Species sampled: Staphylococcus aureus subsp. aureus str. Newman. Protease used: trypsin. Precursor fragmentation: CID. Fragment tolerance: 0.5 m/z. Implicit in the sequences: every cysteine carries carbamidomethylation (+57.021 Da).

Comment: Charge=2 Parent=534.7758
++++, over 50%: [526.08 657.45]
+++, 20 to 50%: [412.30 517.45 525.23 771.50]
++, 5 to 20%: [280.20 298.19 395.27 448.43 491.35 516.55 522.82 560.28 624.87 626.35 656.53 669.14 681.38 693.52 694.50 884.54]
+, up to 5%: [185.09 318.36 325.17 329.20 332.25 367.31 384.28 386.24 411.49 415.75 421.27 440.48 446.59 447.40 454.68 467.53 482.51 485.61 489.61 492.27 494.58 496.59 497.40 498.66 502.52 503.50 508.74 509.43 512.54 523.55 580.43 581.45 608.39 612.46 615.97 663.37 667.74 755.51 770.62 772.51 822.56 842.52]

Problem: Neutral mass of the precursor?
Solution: Evaluating 2 × (m/z − 1.00728) gives 1067.537 Da.

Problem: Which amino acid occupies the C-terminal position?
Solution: Arginine, i.e. R.

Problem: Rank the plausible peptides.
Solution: {"SPLNPNNFR[Label:13C(6)15N(4)]": "99%"}

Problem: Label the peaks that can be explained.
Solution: 280.20 [b3-H2O], 298.19 [b3], 332.25 [y2], 384.28 [a4], 395.27 [b4-NH3], 412.30 [b4], 491.35 [b5-H2O or y8(2+)], 509.43 [b5], 526.08 [p-H2O(2+)], 560.28 [y4], 657.45 [y5], 771.50 [y6], 772.51 [y6+i], 884.54 [y7 or b8]